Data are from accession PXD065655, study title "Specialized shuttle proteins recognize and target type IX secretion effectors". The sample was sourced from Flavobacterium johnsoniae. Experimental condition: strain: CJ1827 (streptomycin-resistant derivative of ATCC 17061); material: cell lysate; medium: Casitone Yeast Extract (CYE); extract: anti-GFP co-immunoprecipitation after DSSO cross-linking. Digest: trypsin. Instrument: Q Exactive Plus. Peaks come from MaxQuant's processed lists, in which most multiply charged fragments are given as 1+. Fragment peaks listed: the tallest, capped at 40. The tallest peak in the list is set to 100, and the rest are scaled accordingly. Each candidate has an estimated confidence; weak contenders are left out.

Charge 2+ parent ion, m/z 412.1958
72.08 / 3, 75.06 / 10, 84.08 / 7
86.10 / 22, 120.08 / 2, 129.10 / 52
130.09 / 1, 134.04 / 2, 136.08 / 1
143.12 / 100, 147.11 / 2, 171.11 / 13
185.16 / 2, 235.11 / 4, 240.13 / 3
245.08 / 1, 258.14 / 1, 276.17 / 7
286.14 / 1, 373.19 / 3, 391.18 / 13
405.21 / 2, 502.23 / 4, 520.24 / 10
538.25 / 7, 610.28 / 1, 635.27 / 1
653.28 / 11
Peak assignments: 84.08 imm(K-17) | 86.10 imm(L/I) | 120.08 imm(F) | 134.04 y(1) | 143.12 a(2) | 171.11 b(2) | 245.08 y(2)-18 | 258.14 a(3) | 276.17 int. FK | 286.14 b(3) | 391.18 y(3) | 405.21 int. FKE | 520.24 y(4)-18 | 538.25 y(4) | 635.27 y(5)-18 | 653.28 y(5)
Best hit: GIDFKED
Assignment confidence: 0.95
Alternative assignments: none in contention
Chemical formula: C36H54N8O14; Precursor mass error: +1.3 ppm; Matched intensity: 70%; Backbone bonds with an ion: 4 of 6; Observed mass: 822.377 Da